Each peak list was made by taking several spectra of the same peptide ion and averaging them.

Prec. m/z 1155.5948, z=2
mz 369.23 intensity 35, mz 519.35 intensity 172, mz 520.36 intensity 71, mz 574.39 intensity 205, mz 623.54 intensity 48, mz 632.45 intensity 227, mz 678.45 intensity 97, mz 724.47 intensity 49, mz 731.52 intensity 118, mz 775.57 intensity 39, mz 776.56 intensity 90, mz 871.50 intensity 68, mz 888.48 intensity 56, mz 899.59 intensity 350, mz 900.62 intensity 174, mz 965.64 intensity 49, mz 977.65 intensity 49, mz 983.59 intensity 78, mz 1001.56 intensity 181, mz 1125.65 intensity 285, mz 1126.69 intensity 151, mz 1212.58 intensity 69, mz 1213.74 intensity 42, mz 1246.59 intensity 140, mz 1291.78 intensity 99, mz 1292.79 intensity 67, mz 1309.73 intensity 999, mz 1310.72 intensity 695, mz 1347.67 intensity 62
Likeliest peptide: NSLLGSSDNLPSPEPAVLSVEGK 90%
Explained intensity: 80%
Order taken from the database: N1-N9, P13-E14, P15-A16, S19-K23
Fragment matches: y5 (519.35) | y5 iso1 (520.36) | y6 (632.45) | y7 (731.52) | b9-NH3 (871.50) | b9 (888.48) | y9 (899.59) | y9 iso1 (900.62) | b10-H2O (983.59) | b10 (1001.56) | y11 (1125.65) | y11 iso1 (1126.69) | y12 (1212.58) | y12 iso1 (1213.74) | y13-H2O (1291.78) | y13 (1309.73) | y13 iso1 (1310.72)

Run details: Species of origin: Zea mays. The technique used to fragment the peptides was HCD. Low-resolution MS/MS; allow 0.5 m/z on fragment masses.